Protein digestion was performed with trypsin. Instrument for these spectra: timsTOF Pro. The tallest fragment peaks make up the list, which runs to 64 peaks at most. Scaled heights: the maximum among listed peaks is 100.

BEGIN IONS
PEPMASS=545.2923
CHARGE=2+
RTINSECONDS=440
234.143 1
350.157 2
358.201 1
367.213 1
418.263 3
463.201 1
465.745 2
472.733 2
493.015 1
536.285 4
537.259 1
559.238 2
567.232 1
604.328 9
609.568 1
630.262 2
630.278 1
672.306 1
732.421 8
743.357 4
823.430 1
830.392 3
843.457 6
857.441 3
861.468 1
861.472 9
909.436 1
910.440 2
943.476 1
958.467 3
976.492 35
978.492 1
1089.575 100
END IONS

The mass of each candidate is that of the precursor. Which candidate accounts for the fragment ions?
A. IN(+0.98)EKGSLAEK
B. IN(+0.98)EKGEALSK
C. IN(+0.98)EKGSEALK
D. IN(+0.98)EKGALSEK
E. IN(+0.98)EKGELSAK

B (IN(+0.98)EKGEALSK). Matching b and y ions: 5 for A, 8 for B, 6 for C, 5 for D and 6 for E.

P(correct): 0.99
Annotated peaks:
234.143  y2
358.201  y7-NH3(2+)
418.263  y4
536.285  precursor-H2O(2+)
604.328  y6
732.421  y7
743.357  b7
843.457  y8-H2O
861.468  y8
943.476  b9
958.467  y9-H2O
976.492  y9
1089.575  precursor